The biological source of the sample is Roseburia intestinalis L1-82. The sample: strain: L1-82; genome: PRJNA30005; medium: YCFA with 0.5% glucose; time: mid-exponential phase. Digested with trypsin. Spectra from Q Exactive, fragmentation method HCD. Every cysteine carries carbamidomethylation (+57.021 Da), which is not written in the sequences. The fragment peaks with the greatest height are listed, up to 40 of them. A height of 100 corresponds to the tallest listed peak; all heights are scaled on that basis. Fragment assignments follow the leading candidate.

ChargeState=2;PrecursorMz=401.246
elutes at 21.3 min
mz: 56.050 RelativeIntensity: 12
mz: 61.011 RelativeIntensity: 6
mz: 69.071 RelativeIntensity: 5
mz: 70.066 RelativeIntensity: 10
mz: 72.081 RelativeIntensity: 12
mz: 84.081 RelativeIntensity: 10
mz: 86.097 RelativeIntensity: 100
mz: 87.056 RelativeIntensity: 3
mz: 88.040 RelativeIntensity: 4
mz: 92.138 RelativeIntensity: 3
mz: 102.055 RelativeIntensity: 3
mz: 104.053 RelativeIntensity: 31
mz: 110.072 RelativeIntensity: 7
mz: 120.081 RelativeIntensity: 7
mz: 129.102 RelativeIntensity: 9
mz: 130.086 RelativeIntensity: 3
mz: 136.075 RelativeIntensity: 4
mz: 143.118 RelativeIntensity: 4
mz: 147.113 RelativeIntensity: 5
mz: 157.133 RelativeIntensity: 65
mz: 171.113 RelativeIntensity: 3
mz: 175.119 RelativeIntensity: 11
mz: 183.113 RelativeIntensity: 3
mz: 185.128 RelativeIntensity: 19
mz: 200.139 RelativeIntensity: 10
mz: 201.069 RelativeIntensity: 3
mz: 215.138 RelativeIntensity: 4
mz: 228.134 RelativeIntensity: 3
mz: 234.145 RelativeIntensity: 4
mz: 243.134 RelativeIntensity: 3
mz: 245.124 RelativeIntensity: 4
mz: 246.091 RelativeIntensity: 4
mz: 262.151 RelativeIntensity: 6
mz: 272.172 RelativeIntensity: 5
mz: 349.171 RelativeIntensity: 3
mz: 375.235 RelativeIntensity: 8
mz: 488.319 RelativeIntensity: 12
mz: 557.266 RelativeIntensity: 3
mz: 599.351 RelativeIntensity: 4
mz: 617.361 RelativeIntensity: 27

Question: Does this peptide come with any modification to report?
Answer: No modification to report.

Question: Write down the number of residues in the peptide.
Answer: It contains 7 residues.

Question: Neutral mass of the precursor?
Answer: 800.477 Da, where the mass equals 2 times (m/z − 1.00728).

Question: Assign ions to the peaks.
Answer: y1 +R at 175.12, y2 +S at 262.15, y3 +I at 375.24, y4 +I at 488.32, y5 +E at 617.36, b2 +AI at 185.13, y2-17 at 245.12, y5-18 at 599.35, a2 at 157.13, IE-28 internal at 215.14, IE internal at 243.13, imm. L/I at 86.10, imm. E at 102.06

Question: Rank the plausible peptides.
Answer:
1. AIEIISR, secure

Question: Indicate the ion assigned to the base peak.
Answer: At m/z 86.097: imm. L/I, corresponding to the immonium ion of leucine or isoleucine.